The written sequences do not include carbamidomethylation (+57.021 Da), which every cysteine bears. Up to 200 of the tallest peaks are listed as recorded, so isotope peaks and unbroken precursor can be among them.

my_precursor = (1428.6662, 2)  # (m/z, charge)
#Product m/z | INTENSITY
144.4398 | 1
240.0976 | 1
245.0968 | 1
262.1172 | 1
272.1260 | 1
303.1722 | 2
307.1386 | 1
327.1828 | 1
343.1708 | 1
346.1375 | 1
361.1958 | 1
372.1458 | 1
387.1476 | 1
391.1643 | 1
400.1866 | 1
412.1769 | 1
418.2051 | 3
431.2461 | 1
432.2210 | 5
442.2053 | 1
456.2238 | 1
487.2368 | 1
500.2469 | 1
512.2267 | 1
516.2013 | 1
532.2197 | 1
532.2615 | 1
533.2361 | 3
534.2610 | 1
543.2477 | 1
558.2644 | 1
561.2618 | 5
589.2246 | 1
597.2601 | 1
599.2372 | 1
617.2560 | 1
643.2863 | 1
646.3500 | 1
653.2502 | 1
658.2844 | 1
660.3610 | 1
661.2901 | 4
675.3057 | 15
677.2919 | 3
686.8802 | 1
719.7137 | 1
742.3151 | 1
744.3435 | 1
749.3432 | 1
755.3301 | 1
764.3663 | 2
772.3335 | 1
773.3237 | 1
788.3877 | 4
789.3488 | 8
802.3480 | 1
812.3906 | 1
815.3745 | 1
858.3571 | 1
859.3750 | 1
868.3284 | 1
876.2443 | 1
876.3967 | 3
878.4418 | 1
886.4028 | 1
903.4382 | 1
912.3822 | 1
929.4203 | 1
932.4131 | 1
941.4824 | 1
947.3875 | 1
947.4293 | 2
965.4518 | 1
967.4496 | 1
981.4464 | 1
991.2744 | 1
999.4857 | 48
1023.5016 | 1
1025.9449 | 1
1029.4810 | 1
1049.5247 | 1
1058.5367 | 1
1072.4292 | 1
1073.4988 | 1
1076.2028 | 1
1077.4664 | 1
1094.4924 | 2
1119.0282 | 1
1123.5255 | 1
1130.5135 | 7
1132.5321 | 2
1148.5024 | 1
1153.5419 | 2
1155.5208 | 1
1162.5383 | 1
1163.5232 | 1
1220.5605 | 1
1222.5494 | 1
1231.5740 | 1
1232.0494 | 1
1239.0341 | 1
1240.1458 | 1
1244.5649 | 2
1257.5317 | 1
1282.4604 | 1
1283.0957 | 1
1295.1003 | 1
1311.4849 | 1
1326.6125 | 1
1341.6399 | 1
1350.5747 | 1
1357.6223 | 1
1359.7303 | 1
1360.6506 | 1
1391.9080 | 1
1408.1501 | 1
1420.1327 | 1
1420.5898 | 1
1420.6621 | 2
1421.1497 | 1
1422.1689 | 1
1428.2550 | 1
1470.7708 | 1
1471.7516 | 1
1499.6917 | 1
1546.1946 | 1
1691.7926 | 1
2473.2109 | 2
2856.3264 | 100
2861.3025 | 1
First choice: FNK(+27.99)DQQSAFYEILNMPNLNEEQR, probability 70%; or (+27.99)-FNKDQQSAFYEILNMPNLNEEQR, probability 15%
The fragments leave the site open.
Source protein: Immunoglobulin G-binding protein A (spa, P38507) | Residues: 100-122
What each peak is for the first candidate: 245.0968 b2-NH3, 262.1172 b2, 272.1260 internal K(+27.99)D, 303.1722 y2, 387.1476 internal EEQ, 418.2051 b3, 432.2210 y3, 456.2238 internal LNMP, 516.2013 b4-NH3, 533.2361 b4, 543.2477 y4-H2O, 561.2618 y4, 643.2863 b5-H2O, 658.2844 y5-NH3, 661.2901 b5, 675.3057 y5, 772.3335 b6-NH3, 788.3877 y6, 789.3488 b6, 858.3571 b7-H2O, 876.3967 b7, 929.4203 b15++, 947.4293 b8, 999.4857 y8, 1077.4664 b9-NH3, 1094.4924 b9, 1130.5135 y9, 1153.5419 y19-H2O++, 1162.5383 y19++, 1244.5649 y10, 1257.5317 b10, 1420.1327 prec-NH3++, 1499.6917 b12, 2856.3264 prec

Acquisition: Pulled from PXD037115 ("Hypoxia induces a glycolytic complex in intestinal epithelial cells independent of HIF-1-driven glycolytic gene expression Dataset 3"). Material from Homo sapiens was analysed. Peptides were produced with trypsin as the protease. Measurements were performed with Q Exactive as the instrument. The software merged each recognised isotope cluster into one peak at charge 1.